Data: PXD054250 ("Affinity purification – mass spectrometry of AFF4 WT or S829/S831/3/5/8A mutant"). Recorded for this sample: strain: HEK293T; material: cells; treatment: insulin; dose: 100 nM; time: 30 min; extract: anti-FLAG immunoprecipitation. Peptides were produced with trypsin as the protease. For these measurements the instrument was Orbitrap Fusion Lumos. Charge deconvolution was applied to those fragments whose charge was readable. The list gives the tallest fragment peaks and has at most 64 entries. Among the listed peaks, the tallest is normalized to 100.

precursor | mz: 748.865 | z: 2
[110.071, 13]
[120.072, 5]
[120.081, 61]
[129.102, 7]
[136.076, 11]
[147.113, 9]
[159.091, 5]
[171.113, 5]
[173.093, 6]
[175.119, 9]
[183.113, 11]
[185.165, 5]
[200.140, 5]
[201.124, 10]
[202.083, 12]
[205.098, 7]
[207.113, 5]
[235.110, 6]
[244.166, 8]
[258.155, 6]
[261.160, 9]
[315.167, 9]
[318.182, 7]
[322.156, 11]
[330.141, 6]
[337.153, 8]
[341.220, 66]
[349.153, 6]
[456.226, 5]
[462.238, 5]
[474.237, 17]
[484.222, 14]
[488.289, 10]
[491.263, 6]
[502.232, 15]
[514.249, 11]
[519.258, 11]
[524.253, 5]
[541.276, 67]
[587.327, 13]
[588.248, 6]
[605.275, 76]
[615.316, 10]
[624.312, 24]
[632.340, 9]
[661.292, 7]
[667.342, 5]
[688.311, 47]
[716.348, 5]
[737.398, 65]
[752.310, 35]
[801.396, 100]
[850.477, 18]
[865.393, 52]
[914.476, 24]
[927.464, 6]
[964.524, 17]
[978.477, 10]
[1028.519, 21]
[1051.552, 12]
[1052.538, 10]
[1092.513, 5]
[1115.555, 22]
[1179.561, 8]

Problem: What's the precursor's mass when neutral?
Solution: 1495.715 Da, i.e. (m/z − 1.00728) × 2.

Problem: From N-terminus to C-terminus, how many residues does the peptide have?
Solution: 13 residues long.

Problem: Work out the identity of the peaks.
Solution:
* 120.081 = imm. F
* 171.113 = b2
* 175.119 = y1
* 258.155 = y2-CH4SO
* 315.167 = internal SNI
* 318.182 = b3
* 322.156 = y2
* 341.220 = internal NII
* 349.153 = internal FSN
* 462.238 = internal FSNI
* 491.263 = a5
* 502.232 = b5-NH3
* 519.258 = b5
* 541.276 = y5-CH4SO
* 588.248 = y5-NH3
* 605.275 = y5
* 615.316 = b6-NH3
* 632.340 = b6
* 688.311 = y6-CH4SO
* 752.310 = y6
* 801.396 = y7-CH4SO
* 865.393 = y7
* 914.476 = y8-CH4SO
* 978.477 = y8
* 1028.519 = b10-H2O
* 1092.513 = y9
* 1115.555 = y10-CH4SO
* 1179.561 = y10

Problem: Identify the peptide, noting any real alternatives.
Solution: LGFSNIIM(ox)PGEM(ox)R
Reliability: 99%
Next best: none found